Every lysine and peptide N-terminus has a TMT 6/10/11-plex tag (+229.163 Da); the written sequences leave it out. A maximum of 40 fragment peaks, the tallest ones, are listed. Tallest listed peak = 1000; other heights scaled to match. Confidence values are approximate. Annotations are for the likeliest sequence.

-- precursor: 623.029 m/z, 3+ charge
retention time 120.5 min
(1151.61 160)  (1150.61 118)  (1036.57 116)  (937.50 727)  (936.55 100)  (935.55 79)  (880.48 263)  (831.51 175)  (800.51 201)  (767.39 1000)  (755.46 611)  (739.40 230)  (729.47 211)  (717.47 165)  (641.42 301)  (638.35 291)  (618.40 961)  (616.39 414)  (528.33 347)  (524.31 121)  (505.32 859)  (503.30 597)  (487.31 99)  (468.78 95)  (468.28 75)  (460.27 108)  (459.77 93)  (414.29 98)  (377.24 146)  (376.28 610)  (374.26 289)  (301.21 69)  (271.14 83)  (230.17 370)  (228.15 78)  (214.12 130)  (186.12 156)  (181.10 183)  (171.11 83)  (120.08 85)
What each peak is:
mz,ion
376.28,y1
505.32,y2
618.40,y3
717.47,y4
831.51,y5
377.24,b1
524.31,b2
638.35,b3
767.39,b4
880.48,b5
937.50,b6
1036.57,b7
1150.61,b8
487.31,y2-H2O
739.40,a4
171.11,internal IG
186.12,internal VN-CO
214.12,internal VN
271.14,internal GVN
120.08,imm F
230.17,tag ion
1151.61,b8 isotope
Suggested sequence: FFNEIGVNVLEK
How sure: very strong
Other possibilities: nothing close
Mods: only the fixed ones; Monoisotopic mass: 1866.0657 Da; Matched intensity: 64%; Bond coverage: 11 of 11; Neutral mass: 1866.065 Da; Stretches of unproven order: none

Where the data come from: The sample was sourced from Drosophila melanogaster. Sample conditions: run type: fraction series; strain: w1118; material: thorax (skeletal muscle), male; mixed conditions: age 1 week and 8 weeks; fraction: 6. Digestion was done with trypsin. Which instrument and fragmentation? Orbitrap Fusion and HCD.